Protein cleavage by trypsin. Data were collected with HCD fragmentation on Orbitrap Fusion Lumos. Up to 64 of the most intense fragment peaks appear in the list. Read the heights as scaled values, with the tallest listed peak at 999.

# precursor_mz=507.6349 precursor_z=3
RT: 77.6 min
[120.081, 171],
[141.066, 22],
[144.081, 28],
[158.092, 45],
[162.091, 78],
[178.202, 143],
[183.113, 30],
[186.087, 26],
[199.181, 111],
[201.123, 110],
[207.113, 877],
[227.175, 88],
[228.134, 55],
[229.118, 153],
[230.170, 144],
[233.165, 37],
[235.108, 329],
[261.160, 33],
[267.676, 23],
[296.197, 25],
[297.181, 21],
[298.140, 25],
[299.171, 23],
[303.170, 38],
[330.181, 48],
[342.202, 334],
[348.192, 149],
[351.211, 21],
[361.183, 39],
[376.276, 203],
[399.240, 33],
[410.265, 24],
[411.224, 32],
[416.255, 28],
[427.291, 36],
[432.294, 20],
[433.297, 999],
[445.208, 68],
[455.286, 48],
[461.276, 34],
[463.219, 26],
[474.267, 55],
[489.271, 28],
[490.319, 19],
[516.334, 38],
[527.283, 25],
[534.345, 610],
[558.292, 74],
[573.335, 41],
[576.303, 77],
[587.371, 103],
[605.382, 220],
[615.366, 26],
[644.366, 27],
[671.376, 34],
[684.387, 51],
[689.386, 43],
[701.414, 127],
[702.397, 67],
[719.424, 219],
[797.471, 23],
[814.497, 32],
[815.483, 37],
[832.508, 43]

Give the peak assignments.
376.276,y1 +K[TMT6plex]
433.297,y2 +G
534.345,y3 +T
267.676,y3++
605.382,y4 +A
719.424,y5 +N
832.508,y6 +L
235.108,b2 +SF
348.192,b3 +L
461.276,b4 +L
576.303,b5 +D
689.386,b6 +L
516.334,y3-H2O
587.371,y4-H2O
701.414,y5-H2O
702.397,y5-NH3
351.211,y5-H2O++
814.497,y6-H2O
815.483,y6-NH3
330.181,b3-H2O
558.292,b5-H2O
671.376,b6-H2O
207.113,a2
158.092,int(NA-CO)
186.087,int(NA)
199.181,int(LL-CO)
201.123,int(LD-CO)
227.175,int(LL)
228.134,int(LN)
229.118,int(LD)
233.165,int(FL-CO)
261.160,int(FL)
299.171,int(LNA)
342.202,int(LLD)
455.286,int(LLDL)
489.271,int(FLLD)
120.081,immonium F
230.170,tag ion

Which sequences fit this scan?
* SFLLDLLNATGK[TMT6plex] | 0.99